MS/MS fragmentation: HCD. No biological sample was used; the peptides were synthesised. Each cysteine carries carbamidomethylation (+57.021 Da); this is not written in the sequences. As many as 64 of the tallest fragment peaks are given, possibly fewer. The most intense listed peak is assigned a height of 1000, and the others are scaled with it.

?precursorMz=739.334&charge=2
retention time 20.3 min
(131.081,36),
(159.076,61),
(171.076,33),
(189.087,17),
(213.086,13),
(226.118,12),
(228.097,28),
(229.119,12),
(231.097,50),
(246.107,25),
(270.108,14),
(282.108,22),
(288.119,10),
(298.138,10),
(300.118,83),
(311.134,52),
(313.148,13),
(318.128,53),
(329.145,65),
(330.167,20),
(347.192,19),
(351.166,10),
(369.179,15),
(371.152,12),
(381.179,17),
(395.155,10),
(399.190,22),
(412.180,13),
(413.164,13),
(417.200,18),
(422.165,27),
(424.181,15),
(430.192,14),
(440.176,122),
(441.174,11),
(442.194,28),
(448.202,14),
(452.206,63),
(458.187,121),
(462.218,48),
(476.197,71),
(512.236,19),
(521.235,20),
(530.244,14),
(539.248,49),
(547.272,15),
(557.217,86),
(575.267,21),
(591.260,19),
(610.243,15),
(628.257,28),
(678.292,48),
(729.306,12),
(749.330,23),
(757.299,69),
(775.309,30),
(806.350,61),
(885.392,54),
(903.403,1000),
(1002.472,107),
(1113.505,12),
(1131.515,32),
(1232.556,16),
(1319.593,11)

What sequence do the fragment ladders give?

In neutral form, the 2+ precursor at m/z 739.334 has a mass of 1476.653 Da.

y series, C-terminal end first, starting from the mass of water plus a proton (19.018):
y ion 347.192: +328.174 = a stretch of undetermined residues
y ion 462.218: +115.026 = D
y ion 591.260: +129.042 = E
y ion 678.292: +87.032 = S
y ion 749.330: +71.038 = A
y ion 806.350: +57.020 = G
y ion 903.403: +97.053 = P
y ion 1002.472: +99.069 = V
y ion 1131.515: +129.043 = E
y ion 1232.556: +101.041 = T
y ion 1319.593: +87.037 = S
MH+ - last y ion: 158.07 = a gap that could be A + S, or G + T

b series (read from the N-terminus; start 1.007, a proton):
b2 159.076: +158.069 = a gap that could be A + S, or G + T
b3 246.107: +87.031 = S
b5 476.197: +230.090 = a gap that could be E + T, or M + V
b6 575.267: +99.070 = V

Result: [158.069]STEVPGASED[328.174], incomplete where a mass is shown.

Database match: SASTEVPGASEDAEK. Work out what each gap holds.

158.069 = SA (calculated 158.069)
328.174 = AEK (calculated 328.175)
Total: 1476.658 Da calculated, 1476.653 Da from the precursor.

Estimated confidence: confident
Marked peaks:
ion	m/z
y3+	347.192
y4+	462.218
y5+	591.260
y6+	678.292
y7+	749.330
y8+	806.350
y9+	903.403
y9++	452.206
y10+	1002.472
y11+	1131.515
y12+	1232.556
y13+	1319.593
b2+	159.076
b3+	246.107
b5+	476.197
b6+	575.267
y3-NH3+	330.167
y9-H2O+	885.392
y11-H2O+	1113.505
b3-H2O+	228.097
b4-H2O+	329.145
b5-H2O+	458.187
a2+	131.081
a5+	448.202
a6+	547.272
internal ST-H2O	171.076
internal ST	189.087
internal TE-H2O	213.086
internal PGA	226.118
internal EV	229.119
internal TE	231.097
internal ASE-H2O	270.108
internal ASE	288.119
internal STE-H2O	300.118
internal PGAS	313.148
internal STE	318.128
internal STEV	417.200
internal PGASE	442.194
internal PGASED	557.217